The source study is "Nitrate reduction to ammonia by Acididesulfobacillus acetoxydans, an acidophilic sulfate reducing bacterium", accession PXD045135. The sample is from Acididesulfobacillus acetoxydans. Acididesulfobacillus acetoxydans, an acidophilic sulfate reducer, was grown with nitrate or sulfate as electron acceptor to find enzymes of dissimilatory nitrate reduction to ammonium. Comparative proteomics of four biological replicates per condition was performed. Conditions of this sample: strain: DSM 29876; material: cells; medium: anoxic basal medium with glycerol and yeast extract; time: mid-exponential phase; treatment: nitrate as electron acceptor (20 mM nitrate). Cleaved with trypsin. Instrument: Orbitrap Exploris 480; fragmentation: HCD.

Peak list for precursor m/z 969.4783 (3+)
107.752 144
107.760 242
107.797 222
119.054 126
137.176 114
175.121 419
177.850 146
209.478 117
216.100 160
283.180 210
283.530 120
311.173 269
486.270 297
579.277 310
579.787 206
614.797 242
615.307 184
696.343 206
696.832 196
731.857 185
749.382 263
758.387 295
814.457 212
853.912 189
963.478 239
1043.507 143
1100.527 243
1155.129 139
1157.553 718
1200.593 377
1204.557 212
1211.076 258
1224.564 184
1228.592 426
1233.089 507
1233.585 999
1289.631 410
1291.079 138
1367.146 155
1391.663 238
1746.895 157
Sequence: GGTILGTTNRDNPFAYAGGGGDKAEPVDR, near certain
PTMs: none
Elemental formula: C123H192N38O44
Theoretical neutral mass: 2905.3955 Da
Explained intensity: 77%
Backbone bonds with an ion: 15 of 28
Protein match: ATP-dependent 6-phosphofructokinase (pfkA, A0A8S0WH36)
Residues: 64-92
Taxon: Acididesulfobacillus acetoxydans
Precursor neutral mass: 2905.413 Da
Residues whose order the peaks leave open: G1-T3, T7-N12, P13-F14, G20-D22, K23-A24, P26-D28
Fragment assignments: 175.121 -> y1; 216.100 -> b3; 311.173 -> b4-H2O; 486.270 -> y4; 579.277 -> y12^2; 614.797 -> y13^2; 615.307 -> y5; 696.343 -> y14^2; 731.857 -> y15^2; 749.382 -> b15-H2O^2; 758.387 -> b15^2; 814.457 -> y7; 853.912 -> y17^2; 963.478 -> precursor-H2O^3; 1043.507 -> y10; 1100.527 -> y11; 1157.553 -> y12; 1200.593 -> b12; 1204.557 -> y23^2; 1211.076 -> b25^2; 1224.564 -> y24-NH3^2; 1228.592 -> y13; 1233.089 -> y24^2; 1233.585 -> y24^2 iso1; 1289.631 -> y25^2; 1391.663 -> y14